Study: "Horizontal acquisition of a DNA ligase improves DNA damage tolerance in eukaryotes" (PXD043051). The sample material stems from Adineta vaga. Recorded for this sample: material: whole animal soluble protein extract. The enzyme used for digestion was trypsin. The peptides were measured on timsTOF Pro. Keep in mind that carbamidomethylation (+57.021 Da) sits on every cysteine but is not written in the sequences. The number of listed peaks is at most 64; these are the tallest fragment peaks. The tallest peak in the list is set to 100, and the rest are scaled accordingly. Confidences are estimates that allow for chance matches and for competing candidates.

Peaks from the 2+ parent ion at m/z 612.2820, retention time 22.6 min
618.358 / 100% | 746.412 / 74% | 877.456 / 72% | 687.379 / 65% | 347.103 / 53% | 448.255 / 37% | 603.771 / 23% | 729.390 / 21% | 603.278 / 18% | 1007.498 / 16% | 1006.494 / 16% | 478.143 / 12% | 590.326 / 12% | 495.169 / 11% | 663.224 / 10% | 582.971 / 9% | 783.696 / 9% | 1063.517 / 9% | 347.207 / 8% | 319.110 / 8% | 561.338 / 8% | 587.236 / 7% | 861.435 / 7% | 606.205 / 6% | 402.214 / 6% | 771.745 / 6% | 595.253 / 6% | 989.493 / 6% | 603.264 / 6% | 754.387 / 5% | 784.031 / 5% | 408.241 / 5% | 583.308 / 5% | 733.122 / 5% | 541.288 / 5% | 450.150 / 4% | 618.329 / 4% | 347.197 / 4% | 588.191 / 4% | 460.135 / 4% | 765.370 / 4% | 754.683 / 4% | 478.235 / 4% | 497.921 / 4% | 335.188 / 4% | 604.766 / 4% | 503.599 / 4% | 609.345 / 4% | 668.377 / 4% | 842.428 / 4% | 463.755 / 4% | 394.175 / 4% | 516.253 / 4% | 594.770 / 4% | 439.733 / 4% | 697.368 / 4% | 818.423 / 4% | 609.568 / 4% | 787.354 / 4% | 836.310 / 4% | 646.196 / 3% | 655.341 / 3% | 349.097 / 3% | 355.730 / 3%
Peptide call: CGEMQGITATR
Match confidence: 99%
Other possibilities: none in contention
Mods: only the fixed ones
Formula: C47H82N16O18S2
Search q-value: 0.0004
Residues the ladder does not order: A9-R11
Peak identities: 319.110 = a3, 347.103 = b3, 347.207 = y3, 448.255 = y4, 450.150 = a4, 460.135 = b4-H2O, 478.143 = b4, 561.338 = y5, 588.191 = b5-H2O, 603.278 = p-H2O²⁺, 603.771 = p-NH3²⁺, 606.205 = b5, 618.358 = y6, 646.196 = b6-NH3, 663.224 = b6, 729.390 = y7-NH3, 746.412 = y7, 877.456 = y8, 1006.494 = y9, 1007.498 = y9+i, 1063.517 = y10